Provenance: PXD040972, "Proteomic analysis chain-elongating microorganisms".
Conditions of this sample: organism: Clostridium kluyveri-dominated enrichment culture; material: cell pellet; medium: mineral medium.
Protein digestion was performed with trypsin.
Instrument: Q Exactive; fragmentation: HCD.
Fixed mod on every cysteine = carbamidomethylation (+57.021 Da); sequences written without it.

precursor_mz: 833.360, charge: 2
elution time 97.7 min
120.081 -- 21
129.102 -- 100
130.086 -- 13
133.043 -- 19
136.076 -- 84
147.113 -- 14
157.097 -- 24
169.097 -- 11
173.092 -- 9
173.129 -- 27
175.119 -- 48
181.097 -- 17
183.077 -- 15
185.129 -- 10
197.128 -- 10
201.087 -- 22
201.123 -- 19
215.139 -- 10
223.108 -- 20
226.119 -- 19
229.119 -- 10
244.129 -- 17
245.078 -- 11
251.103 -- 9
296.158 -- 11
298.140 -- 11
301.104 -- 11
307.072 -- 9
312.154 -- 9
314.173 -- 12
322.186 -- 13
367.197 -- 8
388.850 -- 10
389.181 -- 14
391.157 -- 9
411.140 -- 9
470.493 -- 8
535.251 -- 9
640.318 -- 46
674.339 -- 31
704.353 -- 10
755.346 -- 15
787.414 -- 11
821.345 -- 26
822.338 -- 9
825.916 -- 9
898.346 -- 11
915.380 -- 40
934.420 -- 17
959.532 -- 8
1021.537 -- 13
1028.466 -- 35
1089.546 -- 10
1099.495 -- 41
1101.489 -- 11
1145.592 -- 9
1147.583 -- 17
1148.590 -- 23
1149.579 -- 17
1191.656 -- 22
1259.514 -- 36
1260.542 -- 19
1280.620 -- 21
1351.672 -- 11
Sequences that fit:
1. GVSYCALCDGNFFR (prob. 99%)
PTMs: only the fixed ones | Explained intensity: 51% | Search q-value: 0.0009 | Stretches of unproven order: G1-V2, G10-F12
Annotation:
120.081 -- 21 immonium F
129.102 -- 100 a2
130.086 -- 13 none
133.043 -- 19 immonium C(cam)
136.076 -- 84 immonium Y
147.113 -- 14 none
157.097 -- 24 b2
169.097 -- 11 none
173.092 -- 9 none
173.129 -- 27 none
175.119 -- 48 y1
181.097 -- 17 none
183.077 -- 15 none
185.129 -- 10 AL internal
197.128 -- 10 none
201.087 -- 22 none
201.123 -- 19 none
215.139 -- 10 none
223.108 -- 20 SY-28 internal
226.119 -- 19 b3-18
229.119 -- 10 none
244.129 -- 17 b3
245.078 -- 11 none
251.103 -- 9 SY internal
296.158 -- 11 none
298.140 -- 11 none
301.104 -- 11 none
307.072 -- 9 none
312.154 -- 9 none
314.173 -- 12 none
322.186 -- 13 y2
367.197 -- 8 none
388.850 -- 10 none
389.181 -- 14 b4-18
391.157 -- 9 none
411.140 -- 9 none
470.493 -- 8 none
535.251 -- 9 none
640.318 -- 46 y5
674.339 -- 31 none
704.353 -- 10 none
755.346 -- 15 y6
787.414 -- 11 none
821.345 -- 26 none
822.338 -- 9 none
825.916 -- 9 none
898.346 -- 11 y7-17
915.380 -- 40 y7
934.420 -- 17 none
959.532 -- 8 none
1021.537 -- 13 none
1028.466 -- 35 y8
1089.546 -- 10 none
1099.495 -- 41 y9
1101.489 -- 11 none
1145.592 -- 9 none
1147.583 -- 17 none
1148.590 -- 23 none
1149.579 -- 17 none
1191.656 -- 22 none
1259.514 -- 36 y10
1260.542 -- 19 none
1280.620 -- 21 none
1351.672 -- 11 none